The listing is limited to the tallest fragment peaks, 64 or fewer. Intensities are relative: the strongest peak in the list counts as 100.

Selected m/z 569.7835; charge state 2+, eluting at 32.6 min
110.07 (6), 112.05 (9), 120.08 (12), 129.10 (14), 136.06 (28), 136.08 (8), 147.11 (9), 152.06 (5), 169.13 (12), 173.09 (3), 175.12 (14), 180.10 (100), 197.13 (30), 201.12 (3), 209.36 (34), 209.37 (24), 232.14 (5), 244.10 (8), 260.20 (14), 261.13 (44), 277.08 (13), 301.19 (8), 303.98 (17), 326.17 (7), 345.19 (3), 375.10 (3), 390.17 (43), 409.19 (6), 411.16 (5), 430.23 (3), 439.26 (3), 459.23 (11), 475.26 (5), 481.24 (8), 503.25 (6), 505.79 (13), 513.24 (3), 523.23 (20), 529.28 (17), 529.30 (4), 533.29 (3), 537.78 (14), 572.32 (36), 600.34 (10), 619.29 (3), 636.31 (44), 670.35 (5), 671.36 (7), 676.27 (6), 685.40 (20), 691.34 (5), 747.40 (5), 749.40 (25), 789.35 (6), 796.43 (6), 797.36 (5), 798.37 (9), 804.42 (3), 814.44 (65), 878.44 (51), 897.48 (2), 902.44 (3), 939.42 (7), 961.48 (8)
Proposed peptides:
* LM[Oxidation]EILNSM[Oxidation]R (confidence 99%)
Mods: oxidation on M2 and oxidation on M8; Calculated mass: 1137.5522 Da; Error: +0.2 ppm; Bonds covered: 7 of 8; Measured neutral mass: 1137.552 Da; Order not shown by the fragments: S7-M8
Interpreted peaks: {"y7-CH4SO+": 814.44, "y7+": 878.44, "b2+": 261.13, "y5+": 636.31, "b3+": 390.17, "y5-CH4SO+": 572.32, "b2-CH4SO+": 197.13, "y6+": 749.40, "y6-CH4SO+": 685.40, "y4+": 523.23, "y1+": 175.12, "p-CH4SO++": 537.78, "y4-CH4SO+": 459.23, "y8-CH4SO++": 481.24, "y8-CH4SO+": 961.48, "b3-CH4SO+": 326.17, "y3+": 409.19, "b4+": 503.25, "a4+": 475.26, "y8++": 513.24, "y5-NH3+": 619.29, "b4-CH4SO+": 439.26, "y3-CH4SO+": 345.19}

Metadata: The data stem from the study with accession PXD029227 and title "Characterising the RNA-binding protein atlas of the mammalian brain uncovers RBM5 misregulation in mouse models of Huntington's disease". Organism(s): Mus musculus. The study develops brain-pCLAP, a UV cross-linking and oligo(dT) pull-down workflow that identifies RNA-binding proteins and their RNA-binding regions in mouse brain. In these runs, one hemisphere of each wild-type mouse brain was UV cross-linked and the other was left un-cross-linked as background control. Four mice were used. Sample conditions: material: brain hemisphere dissociated cells; genotype: wild type (R6/2 littermate); treatment: UV cross-linked (254 nm); extract: oligo(dT) pull-down of RNA-bound peptides; method: Q Exactive HF, C18 nanoLC, DDA. Proteins were proteolysed with trypsin. MS/MS fragmentation: HCD.